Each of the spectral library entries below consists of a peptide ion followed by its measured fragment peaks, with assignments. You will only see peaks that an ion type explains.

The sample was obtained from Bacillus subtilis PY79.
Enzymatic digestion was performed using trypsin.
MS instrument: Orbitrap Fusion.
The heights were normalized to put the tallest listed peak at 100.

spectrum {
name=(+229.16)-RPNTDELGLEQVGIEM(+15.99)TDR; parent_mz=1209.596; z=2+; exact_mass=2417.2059
m/z  height  assignment
112.087  6  immonium R-NH3
158.093  12  y_1-NH3+
175.119  100  y_1+
230.171  33  cleaved tag
273.120  8  y_2-NH3+
290.147  23  y_2+
374.169  9  y_3-NH3+
386.272  54  b_1+
391.195  12  y_3+
474.232  25  y_4-CH4SO+
613.344  9  b_9++
677.864  21  b_10++
741.893  28  b_11++
773.381  13  y_7-CH4SO+
791.429  12  b_12++
796.418  27  b_5-NH3+
813.444  82  b_5+
819.939  17  b_13++
872.449  10  y_8-CH4SO+
914.491  8  a_6+
925.460  11  b_6-NH3+
942.487  17  b_6+
1000.505  16  y_9-CH4SO+
1095.564  10  b_8-NH3+
1112.587  11  b_8+
1197.682  10  a_9+
1225.676  8  b_9+
1299.653  9  y_12-CH4SO+
1326.722  13  a_10+
1354.718  15  b_10+
1412.737  12  y_13-CH4SO+
1482.780  7  b_11+
1541.781  28  y_14-CH4SO+
}
Certainty: 90%

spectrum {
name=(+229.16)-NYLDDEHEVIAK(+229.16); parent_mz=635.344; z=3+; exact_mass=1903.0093
m/z  height  assignment
102.055  4  immonium E
110.071  59  immonium H
136.076  5  immonium Y
230.171  29  cleaved tag
239.114  4  int(EH-CO)
249.099  8  int(EH-H2O)
267.109  14  int(EH)
344.214  9  b_1+
376.277  32  y_1+
396.152  5  int(EHE)
447.314  46  y_2+
479.283  5  a_2+
507.278  14  b_2+
560.398  42  y_3+
620.362  10  b_3+
659.467  35  y_4+
735.389  24  b_4+
770.500  5  y_5-H2O+
788.510  23  y_5+
833.391  3  b_5-NH3+
850.416  80  b_5+
951.464  19  a_6+
979.459  100  b_6+
1088.526  16  a_7+
1098.507  5  b_7-H2O+
1116.516  39  b_7+
1217.567  8  a_8+
1227.550  3  b_8-H2O+
1245.557  36  b_8+
1344.622  4  b_9+
}
Certainty: 99%